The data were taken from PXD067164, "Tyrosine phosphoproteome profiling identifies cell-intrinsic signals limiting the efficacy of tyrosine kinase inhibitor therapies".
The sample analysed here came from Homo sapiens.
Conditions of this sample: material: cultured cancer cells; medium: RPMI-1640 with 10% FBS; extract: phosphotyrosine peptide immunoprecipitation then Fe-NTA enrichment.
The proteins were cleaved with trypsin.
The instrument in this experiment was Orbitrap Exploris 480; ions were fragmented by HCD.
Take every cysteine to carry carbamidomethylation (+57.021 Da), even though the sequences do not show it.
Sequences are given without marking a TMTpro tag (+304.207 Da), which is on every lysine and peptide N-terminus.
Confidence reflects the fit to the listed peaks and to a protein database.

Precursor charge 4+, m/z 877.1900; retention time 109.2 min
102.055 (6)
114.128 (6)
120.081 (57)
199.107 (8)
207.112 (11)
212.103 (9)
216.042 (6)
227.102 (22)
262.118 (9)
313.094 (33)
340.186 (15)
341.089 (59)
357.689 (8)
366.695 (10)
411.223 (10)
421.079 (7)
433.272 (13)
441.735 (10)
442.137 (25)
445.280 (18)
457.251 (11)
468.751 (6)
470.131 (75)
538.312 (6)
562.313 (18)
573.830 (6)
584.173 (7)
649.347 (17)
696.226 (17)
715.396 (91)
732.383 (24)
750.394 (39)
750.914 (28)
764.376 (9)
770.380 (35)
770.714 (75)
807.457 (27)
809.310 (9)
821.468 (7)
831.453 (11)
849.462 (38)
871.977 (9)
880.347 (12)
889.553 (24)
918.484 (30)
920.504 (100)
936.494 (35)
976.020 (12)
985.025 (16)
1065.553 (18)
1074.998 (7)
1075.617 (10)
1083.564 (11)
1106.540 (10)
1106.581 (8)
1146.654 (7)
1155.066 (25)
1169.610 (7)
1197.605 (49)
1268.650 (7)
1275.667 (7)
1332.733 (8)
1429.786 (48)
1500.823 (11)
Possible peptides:
- QESTVSFNPY[Phospho]EPELAPWAADKGPQR - confident, 99%
Mods: phosphorylation on Y10
Theoretical neutral mass: 3504.7212 Da
Explained intensity: 90%
Bonds covered: 20 of 24
Source protein: Tyrosine-protein kinase SYK (SYK, P43405)
Residues: 314-338
Organism: Homo sapiens
Order not shown by the fragments: A19-D20, G22-R25
Annotation: imm(E) (102.055) | imm(F) (120.081) | int. EP-CO (199.107) | int. NP (212.103) | imm(Y(ph)) (216.042) | int. EP (227.102) | int. FN (262.118) | int. PY[Phospho]-CO (313.094) | int. PEL (340.186) | int. PY[Phospho] (341.089) | int. PELA (411.223) | b1+ (433.272) | y5++ (445.280) | y4+ (457.251) | int. PY[Phospho]E (470.131) | y7++ (538.312) | b2+ (562.313) | y8++ (573.830) | int. NPY[Phospho]E (584.173) | b3+ (649.347) | int. PY[Phospho]EPE (696.226) | y10++ (715.396) | b4-H2O+ (732.383) | b4+ (750.394) | y11++ (750.914) | y17+++ (770.380) | y17+++ isotope (770.714) | y12++ (807.457) | int. PY[Phospho]EPEL (809.310) | a5+ (821.468) | b5-H2O+ (831.453) | b5+ (849.462) | y13++ (871.977) | y5+ (889.553) | b6-H2O+ (918.484) | y14++ (920.504) | b6+ (936.494) | y15-H2O++ (976.020) | y15++ (985.025) | b7-H2O+ (1065.553) | y7+ (1075.617) | b7+ (1083.564) | y16++ (1106.540) | y8+ (1146.654) | y17++ (1155.066) | a8+ (1169.610) | b8+ (1197.605) | y9+ (1332.733) | y10+ (1429.786) | y11+ (1500.823)